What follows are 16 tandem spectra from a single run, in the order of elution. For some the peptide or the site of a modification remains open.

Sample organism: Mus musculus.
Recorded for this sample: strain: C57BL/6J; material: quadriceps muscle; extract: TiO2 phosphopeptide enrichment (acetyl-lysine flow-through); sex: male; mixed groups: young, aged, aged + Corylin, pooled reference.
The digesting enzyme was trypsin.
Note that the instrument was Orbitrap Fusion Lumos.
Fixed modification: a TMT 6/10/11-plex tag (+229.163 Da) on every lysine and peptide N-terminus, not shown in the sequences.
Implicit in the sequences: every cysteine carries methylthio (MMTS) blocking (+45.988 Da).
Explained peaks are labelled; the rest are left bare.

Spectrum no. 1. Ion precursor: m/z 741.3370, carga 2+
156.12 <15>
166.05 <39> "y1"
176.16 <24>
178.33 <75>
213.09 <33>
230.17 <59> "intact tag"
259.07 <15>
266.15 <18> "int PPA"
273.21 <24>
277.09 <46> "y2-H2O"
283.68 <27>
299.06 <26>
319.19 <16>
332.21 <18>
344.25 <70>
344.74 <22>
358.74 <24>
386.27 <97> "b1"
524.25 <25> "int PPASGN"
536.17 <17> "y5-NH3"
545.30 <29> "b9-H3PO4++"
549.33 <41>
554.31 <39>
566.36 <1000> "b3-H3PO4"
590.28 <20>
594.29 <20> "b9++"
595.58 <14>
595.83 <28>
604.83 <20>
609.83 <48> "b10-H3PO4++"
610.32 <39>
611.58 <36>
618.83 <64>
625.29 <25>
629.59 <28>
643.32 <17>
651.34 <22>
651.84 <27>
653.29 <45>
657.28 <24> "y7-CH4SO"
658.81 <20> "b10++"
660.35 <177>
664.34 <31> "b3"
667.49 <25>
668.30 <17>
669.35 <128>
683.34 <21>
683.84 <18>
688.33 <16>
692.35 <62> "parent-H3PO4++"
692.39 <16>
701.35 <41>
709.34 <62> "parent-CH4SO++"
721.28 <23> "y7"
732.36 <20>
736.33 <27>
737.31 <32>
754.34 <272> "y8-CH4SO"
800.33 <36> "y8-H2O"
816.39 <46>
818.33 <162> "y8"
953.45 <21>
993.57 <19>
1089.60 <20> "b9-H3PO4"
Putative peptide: RPT(ph)PPASGNEM(ox)
Certainty: 0.99
Alternative assignments: none in contention
Matched intensity: 59% | Backbone bonds with an ion: 5 of 10 | Precursor neutral mass: 1480.659 Da | Cleavage: one end was not made by the enzyme

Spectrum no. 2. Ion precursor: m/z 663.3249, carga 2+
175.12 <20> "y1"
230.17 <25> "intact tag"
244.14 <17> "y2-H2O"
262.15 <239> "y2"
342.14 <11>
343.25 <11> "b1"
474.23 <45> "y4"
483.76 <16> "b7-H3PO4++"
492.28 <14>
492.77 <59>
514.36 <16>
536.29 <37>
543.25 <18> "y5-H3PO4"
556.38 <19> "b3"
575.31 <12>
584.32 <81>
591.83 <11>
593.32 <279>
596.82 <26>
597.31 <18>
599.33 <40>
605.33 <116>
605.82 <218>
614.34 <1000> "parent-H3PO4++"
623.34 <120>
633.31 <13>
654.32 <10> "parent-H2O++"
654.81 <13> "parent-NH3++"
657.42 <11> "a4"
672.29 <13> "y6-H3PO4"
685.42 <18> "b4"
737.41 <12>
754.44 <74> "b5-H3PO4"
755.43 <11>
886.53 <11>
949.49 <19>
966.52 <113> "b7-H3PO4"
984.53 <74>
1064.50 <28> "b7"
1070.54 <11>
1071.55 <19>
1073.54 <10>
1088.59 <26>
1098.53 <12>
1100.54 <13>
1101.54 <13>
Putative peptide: LGRES(ph)PDSR
Certainty: 0.99
Alternative assignments: none in contention
Matched intensity: 56% | Backbone bonds with an ion: 6 of 8 | Organism: Mus musculus | Precursor neutral mass: 1324.635 Da | Cleavage: one end was not made by the enzyme

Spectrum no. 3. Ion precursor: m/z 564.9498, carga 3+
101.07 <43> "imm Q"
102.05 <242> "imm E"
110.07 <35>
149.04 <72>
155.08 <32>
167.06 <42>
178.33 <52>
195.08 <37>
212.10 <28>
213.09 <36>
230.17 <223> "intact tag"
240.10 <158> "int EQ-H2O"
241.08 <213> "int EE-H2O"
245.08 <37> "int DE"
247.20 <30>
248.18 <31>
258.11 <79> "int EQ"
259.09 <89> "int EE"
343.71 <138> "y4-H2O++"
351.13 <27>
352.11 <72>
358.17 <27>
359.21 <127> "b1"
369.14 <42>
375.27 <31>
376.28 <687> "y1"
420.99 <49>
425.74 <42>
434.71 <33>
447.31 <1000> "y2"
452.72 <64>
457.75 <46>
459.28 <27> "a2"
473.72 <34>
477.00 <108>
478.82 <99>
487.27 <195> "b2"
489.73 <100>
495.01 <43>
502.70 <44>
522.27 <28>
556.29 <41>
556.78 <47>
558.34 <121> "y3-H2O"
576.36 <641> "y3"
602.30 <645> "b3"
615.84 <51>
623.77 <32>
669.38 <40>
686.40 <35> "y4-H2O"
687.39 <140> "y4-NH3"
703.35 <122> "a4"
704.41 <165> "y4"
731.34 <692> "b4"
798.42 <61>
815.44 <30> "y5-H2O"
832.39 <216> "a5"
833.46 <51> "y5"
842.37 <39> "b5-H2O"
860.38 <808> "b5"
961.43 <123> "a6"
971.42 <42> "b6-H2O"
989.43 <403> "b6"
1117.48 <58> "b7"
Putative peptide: EQDEEEQEAK
Certainty: 0.75
Alternative assignments: other - 0.25
Precursor neutral mass: 1691.828 Da

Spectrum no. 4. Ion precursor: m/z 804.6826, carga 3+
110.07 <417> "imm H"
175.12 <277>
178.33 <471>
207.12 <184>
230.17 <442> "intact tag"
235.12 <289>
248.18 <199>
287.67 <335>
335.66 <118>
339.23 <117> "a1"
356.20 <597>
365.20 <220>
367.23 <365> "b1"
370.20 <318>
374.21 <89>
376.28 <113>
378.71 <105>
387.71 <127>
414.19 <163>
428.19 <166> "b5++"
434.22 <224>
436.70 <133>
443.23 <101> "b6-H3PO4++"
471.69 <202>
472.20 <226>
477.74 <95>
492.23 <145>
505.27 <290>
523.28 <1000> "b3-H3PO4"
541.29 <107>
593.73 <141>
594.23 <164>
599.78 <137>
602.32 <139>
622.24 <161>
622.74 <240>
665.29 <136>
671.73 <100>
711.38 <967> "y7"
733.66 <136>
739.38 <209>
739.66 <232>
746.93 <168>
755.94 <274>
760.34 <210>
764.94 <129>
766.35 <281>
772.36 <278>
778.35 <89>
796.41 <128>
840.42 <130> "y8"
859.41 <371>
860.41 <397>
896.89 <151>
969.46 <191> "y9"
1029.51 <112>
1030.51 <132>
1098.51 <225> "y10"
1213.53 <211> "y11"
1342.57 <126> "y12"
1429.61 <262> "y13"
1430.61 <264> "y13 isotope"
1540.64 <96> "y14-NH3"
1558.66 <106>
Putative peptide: HSS(ph)PHQSEDEEEPRDGPLG
Certainty: 0.80
Alternative assignments: HS(ph)SPHQSEDEEEPRDGPLG - 0.15
Organism: Mus musculus | Precursor neutral mass: 2411.026 Da

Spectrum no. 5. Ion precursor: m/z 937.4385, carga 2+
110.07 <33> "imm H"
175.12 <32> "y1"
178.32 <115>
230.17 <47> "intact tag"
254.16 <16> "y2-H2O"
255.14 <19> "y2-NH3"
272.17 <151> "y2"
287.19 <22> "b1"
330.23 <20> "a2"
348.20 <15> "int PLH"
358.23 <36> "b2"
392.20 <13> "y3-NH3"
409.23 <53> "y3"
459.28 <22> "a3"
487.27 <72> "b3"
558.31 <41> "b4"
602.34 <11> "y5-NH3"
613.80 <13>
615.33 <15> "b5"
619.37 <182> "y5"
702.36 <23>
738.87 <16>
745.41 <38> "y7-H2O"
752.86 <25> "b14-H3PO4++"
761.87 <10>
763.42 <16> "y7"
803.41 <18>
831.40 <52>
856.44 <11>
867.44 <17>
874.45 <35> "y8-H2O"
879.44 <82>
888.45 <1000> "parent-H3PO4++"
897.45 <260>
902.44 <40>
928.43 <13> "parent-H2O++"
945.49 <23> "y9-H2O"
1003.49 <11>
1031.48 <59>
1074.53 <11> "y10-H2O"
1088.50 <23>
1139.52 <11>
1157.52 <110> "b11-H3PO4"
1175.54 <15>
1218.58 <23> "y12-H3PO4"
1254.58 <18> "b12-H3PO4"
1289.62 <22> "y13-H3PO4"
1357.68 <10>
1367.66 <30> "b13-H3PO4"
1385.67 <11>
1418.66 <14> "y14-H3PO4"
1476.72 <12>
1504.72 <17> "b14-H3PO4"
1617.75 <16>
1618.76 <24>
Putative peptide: GAEAGS(ph)Q(deam)AEGSPLHPR
Certainty: 0.90
Alternative assignments: none in contention
Matched intensity: 72% | Backbone bonds with an ion: 10 of 15 | Organism: Mus musculus | Precursor neutral mass: 1872.862 Da

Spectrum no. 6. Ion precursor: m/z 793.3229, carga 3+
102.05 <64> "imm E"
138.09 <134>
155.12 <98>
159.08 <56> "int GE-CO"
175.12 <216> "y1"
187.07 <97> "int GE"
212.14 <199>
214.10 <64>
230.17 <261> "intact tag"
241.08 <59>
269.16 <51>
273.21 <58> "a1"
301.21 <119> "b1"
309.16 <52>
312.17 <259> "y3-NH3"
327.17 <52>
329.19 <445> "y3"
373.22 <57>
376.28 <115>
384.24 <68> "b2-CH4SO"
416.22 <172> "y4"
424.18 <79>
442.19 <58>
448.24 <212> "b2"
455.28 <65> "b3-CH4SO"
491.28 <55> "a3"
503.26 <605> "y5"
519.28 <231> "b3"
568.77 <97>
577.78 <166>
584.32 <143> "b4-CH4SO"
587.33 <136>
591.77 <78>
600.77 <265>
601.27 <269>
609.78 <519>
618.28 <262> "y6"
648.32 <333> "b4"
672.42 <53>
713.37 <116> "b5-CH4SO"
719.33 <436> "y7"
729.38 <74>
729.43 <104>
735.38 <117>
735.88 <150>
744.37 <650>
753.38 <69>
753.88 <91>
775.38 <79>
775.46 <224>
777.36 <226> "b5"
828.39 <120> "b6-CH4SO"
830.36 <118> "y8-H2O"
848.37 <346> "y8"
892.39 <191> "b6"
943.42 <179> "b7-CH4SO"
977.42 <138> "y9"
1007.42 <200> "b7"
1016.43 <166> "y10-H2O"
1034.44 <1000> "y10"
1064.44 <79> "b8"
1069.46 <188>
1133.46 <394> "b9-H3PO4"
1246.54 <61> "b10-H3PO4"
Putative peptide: AM(ox)AEEDN(deam)GS(ph)IGEETDSSPGR
Certainty: 0.90
Alternative assignments: none in contention
Matched intensity: 63% | Backbone bonds with an ion: 17 of 19 | Organism: Mus musculus | Precursor neutral mass: 2376.947 Da

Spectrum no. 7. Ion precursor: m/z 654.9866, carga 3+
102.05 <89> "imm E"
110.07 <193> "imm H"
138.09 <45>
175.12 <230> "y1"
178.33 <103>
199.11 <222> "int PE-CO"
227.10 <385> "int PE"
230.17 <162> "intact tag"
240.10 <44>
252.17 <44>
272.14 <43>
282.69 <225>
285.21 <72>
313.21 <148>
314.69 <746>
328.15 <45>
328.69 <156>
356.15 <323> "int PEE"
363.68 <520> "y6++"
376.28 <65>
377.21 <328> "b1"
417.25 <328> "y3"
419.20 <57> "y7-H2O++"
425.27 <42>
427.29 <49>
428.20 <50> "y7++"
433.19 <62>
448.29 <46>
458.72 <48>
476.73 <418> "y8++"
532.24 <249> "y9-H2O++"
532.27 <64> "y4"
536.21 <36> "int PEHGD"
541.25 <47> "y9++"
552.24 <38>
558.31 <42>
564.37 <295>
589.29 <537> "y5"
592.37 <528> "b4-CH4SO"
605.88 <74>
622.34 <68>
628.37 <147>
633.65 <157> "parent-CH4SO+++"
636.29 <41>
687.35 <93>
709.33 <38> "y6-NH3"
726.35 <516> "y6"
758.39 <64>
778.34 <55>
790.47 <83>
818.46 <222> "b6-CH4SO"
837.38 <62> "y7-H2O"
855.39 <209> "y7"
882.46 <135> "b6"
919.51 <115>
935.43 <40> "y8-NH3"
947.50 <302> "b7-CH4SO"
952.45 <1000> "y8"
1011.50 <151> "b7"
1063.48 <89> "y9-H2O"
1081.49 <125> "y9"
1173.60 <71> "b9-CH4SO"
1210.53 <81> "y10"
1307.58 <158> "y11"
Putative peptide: M(ox)PS(-h2o)IPEEPEHGDLER
Certainty: 0.85
Alternative assignments: other - 0.15
Matched intensity: 72% | Backbone bonds with an ion: 11 of 14 | Organism: Mus musculus | Precursor neutral mass: 1961.938 Da

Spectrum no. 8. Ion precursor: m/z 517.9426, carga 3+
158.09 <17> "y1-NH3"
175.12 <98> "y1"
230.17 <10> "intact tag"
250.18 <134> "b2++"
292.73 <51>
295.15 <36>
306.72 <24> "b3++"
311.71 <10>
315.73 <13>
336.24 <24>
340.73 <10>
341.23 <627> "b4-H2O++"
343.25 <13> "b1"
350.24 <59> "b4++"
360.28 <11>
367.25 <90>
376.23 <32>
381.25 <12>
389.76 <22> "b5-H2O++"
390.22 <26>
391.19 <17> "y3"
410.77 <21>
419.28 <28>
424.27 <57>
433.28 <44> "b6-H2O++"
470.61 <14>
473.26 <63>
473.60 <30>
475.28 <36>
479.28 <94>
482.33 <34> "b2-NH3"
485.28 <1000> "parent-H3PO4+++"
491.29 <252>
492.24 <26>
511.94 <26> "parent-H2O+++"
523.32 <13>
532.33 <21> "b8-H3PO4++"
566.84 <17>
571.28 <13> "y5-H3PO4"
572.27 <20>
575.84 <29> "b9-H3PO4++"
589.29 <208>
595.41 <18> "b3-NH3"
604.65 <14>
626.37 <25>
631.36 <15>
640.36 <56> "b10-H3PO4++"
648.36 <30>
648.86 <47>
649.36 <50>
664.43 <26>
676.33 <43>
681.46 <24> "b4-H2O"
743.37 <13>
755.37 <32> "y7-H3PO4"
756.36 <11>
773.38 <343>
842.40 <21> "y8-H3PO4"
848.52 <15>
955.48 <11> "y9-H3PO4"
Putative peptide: LRLSPSPT(ph)SQ(deam)R
Certainty: 0.80
Alternative assignments: other - 0.20
Precursor neutral mass: 1550.806 Da

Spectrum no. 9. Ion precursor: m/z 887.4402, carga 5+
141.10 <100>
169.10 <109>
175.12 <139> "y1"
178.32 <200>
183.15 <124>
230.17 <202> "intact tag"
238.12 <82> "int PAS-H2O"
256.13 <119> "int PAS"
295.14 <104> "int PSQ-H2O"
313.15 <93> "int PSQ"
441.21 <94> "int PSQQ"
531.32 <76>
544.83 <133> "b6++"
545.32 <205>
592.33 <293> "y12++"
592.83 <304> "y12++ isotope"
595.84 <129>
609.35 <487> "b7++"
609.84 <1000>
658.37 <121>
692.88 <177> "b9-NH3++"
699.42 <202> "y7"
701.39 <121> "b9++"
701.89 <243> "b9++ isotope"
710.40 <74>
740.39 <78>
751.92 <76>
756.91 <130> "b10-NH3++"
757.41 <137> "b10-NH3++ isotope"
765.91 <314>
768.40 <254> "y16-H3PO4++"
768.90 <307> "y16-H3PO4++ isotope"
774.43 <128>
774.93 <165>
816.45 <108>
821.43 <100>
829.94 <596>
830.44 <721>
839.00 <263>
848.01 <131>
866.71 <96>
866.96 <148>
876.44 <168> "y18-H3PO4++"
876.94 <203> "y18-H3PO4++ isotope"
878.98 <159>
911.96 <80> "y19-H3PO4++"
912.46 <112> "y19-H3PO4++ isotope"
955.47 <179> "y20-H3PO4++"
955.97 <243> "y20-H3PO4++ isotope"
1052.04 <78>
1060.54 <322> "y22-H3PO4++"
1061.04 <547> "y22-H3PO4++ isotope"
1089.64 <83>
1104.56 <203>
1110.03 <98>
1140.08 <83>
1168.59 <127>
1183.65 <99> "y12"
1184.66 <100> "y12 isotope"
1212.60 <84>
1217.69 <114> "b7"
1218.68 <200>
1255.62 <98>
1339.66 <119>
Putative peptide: KANSTQEPSQQPASSGASPLSASEGPES(ph)PGSSRPSVAGLR picked at isotope +1
Certainty: 0.90
Alternative assignments: none in contention
Matched intensity: 48% | Backbone bonds with an ion: 6 of 39 | Organism: Mus musculus | Precursor neutral mass: 4432.165 Da (M+1 peak)

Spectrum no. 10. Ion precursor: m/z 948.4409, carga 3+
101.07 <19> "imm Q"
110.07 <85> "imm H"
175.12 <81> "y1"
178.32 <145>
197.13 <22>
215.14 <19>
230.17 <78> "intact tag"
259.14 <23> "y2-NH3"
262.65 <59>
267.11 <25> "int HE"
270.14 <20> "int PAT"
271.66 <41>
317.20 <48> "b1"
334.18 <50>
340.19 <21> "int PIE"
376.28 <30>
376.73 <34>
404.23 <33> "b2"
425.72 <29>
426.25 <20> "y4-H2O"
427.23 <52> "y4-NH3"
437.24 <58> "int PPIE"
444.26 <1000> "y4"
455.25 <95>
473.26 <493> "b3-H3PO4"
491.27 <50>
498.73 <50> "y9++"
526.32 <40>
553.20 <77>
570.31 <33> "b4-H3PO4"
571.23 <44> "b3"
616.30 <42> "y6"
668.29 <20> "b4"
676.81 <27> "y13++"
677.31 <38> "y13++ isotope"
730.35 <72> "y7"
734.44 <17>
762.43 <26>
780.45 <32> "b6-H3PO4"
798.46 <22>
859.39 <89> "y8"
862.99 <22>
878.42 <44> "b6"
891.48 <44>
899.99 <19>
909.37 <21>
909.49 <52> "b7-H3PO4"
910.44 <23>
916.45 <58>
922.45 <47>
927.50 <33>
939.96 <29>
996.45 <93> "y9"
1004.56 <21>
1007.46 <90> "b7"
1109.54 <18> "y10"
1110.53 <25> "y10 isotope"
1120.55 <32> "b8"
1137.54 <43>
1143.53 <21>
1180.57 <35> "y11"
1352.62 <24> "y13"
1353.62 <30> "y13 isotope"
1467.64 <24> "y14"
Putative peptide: SSS(ph)PPIEIQQN(deam)GDALHENGDPATR
Certainty: 0.90
Alternative assignments: none in contention
Matched intensity: 72% | Backbone bonds with an ion: 17 of 23 | Organism: Mus musculus | Precursor neutral mass: 2842.301 Da

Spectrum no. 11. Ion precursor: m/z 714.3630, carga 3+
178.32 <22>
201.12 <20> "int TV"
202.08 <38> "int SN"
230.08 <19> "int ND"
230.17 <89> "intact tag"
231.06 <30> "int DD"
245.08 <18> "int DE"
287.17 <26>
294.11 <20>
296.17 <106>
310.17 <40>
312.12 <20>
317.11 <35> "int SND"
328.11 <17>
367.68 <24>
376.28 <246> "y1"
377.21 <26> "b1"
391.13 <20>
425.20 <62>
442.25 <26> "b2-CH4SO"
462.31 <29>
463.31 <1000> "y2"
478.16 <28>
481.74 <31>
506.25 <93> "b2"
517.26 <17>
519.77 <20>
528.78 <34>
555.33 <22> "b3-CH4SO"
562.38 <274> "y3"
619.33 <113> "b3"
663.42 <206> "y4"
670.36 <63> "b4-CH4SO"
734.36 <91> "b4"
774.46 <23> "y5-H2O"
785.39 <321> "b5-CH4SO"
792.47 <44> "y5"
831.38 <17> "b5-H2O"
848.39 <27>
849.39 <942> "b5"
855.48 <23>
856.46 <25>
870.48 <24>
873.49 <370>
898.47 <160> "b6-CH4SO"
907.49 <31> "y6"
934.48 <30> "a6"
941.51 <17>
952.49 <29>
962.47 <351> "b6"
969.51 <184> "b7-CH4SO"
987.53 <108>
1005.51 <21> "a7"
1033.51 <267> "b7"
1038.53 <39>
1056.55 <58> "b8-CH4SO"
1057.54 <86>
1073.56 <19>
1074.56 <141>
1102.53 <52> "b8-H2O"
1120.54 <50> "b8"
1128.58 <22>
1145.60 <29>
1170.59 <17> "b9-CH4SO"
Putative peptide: M(ox)EIDDLASNDETVSK
Certainty: 0.75
Alternative assignments: other - 0.25
Precursor neutral mass: 2140.067 Da

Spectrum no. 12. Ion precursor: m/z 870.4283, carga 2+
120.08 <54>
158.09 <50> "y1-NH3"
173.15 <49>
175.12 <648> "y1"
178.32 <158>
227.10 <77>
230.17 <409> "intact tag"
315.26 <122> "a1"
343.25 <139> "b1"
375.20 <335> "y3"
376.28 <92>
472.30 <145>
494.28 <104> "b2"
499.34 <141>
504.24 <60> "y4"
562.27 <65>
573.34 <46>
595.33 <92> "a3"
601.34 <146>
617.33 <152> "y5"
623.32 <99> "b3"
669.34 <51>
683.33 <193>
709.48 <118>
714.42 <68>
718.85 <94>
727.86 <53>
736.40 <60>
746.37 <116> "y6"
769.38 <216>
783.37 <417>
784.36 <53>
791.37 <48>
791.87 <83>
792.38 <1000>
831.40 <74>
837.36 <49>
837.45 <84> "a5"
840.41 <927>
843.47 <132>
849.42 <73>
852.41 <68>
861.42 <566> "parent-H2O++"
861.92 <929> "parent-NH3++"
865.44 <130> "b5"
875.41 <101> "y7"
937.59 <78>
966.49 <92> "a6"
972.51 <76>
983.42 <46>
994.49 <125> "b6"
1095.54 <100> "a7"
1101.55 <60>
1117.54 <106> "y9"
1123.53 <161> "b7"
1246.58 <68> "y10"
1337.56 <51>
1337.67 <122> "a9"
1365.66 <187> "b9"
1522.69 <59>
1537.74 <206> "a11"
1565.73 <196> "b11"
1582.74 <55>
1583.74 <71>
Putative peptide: IEELEEEIEAER with a sodium ion in place of a proton (+21.982 Da) (unlocalised)
Certainty: 0.45
Alternative assignments: IEELEEELEAER + a sodium ion in place of a proton (+21.982 Da) (site open) - 0.45
Precursor neutral mass: 1738.842 Da

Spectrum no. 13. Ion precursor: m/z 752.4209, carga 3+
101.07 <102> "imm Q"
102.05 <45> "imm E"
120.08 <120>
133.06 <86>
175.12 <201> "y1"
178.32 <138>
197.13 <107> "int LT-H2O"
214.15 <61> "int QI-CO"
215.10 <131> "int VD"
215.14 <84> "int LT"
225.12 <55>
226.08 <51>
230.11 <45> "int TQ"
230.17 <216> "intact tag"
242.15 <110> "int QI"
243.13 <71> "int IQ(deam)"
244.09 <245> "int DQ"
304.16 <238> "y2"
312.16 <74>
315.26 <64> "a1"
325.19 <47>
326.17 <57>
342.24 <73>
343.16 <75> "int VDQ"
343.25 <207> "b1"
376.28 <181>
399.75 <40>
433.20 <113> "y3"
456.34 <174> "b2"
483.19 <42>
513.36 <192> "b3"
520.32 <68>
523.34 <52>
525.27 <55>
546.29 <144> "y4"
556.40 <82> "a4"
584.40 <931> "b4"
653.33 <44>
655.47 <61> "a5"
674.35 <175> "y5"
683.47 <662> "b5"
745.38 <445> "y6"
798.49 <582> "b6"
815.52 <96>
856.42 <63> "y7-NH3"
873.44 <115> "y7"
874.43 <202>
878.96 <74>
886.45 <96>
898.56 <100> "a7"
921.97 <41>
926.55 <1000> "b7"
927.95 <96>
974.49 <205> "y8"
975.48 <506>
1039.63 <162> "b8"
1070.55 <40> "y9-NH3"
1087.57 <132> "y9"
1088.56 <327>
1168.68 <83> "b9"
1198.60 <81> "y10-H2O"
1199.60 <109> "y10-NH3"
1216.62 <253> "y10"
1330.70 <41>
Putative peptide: IIGAVDQIQ(deam)LTQAQLEER
Certainty: 0.80
Alternative assignments: IIGAVDQIQLTQ(deam)AQLEER - 0.15
Organism: Mus musculus | Precursor neutral mass: 2254.241 Da

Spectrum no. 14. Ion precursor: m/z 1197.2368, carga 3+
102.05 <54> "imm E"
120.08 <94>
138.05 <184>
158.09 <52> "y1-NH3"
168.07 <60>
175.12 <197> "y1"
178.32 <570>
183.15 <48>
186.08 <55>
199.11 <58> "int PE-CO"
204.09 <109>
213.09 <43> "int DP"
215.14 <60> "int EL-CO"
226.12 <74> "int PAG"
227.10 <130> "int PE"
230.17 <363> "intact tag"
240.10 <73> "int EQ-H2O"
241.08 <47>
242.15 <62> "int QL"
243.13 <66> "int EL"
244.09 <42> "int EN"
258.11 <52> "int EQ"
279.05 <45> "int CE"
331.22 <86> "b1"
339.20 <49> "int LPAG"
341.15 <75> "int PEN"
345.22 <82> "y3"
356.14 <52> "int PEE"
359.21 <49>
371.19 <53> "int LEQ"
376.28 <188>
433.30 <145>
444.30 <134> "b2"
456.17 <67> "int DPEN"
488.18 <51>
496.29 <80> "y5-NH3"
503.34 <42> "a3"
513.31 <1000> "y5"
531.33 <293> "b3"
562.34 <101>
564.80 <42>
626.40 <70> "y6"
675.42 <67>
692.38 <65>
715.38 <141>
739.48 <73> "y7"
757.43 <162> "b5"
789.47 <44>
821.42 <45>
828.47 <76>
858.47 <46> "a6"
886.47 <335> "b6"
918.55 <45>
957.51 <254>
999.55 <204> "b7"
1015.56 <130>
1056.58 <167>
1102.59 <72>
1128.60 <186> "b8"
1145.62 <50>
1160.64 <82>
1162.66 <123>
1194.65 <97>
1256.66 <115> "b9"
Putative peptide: TLSPEELEQLDCELQEMDPENMLLPAGLR picked at isotope +1
Certainty: 0.40
Alternative assignments: TLSPEELEQLDCELQEMDPEN(deam)MLLPAGLR - 0.30; TLSPEELEQLDCELQ(deam)EMDPENMLLPAGLR - 0.15
Organism: Mus musculus | Precursor neutral mass: 3588.689 Da (M+1 peak)

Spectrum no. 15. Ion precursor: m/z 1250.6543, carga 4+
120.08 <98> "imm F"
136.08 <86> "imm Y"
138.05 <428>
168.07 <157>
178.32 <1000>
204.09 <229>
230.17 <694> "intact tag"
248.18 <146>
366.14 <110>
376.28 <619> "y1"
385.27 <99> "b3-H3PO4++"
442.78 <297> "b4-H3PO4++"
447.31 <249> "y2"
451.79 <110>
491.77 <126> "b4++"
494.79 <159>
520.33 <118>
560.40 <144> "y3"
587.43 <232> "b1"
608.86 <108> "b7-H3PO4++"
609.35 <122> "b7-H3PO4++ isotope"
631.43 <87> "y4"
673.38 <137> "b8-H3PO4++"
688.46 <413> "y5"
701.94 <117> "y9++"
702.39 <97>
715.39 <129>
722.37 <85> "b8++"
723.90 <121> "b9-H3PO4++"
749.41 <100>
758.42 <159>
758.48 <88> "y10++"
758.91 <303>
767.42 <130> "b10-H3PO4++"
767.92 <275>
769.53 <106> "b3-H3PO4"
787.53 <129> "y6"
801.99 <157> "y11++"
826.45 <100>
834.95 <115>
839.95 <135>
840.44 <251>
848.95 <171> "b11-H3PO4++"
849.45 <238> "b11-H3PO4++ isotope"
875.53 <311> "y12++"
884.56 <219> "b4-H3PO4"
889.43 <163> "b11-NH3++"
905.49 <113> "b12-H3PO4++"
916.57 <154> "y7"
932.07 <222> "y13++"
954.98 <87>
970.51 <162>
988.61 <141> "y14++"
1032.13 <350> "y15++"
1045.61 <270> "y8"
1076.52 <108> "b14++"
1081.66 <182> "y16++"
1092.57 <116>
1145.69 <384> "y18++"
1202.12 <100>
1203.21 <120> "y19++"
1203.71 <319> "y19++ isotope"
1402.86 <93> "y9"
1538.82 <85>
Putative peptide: KLS(ph)DFGQETSYIEDNSNQN(deam)GAVSLIFSLKEEVGALAK
Certainty: 0.85
Alternative assignments: other - 0.15
Matched intensity: 63% | Backbone bonds with an ion: 22 of 36 | Organism: Mus musculus | Precursor neutral mass: 4998.588 Da

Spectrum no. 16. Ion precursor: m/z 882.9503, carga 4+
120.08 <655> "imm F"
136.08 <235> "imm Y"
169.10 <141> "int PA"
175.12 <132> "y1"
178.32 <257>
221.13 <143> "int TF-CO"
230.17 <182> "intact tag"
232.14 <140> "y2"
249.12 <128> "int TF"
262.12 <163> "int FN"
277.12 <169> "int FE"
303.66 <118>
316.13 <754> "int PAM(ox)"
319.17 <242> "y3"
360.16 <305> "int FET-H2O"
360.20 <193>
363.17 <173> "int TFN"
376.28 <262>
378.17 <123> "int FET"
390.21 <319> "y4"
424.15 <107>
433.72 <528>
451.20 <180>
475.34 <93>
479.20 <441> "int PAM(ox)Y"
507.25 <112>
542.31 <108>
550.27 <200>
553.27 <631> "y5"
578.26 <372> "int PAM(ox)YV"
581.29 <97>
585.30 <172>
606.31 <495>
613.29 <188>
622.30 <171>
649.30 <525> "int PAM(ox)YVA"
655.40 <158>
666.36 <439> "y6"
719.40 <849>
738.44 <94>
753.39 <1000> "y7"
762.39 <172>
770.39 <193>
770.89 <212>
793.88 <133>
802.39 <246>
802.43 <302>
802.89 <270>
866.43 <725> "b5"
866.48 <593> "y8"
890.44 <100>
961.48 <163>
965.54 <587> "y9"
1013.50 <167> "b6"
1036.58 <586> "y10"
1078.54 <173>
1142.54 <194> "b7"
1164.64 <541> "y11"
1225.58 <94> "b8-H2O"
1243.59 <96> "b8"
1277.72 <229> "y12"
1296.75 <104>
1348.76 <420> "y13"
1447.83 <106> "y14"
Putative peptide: M(diox)TQIMFETFNVPAM(ox)YVAIQAVLSLYASGR
Certainty: 0.45
Alternative assignments: MTQIM(diox)FETFNVPAM(ox)YVAIQAVLSLYASGR - 0.40; other - 0.15
Precursor neutral mass: 3527.772 Da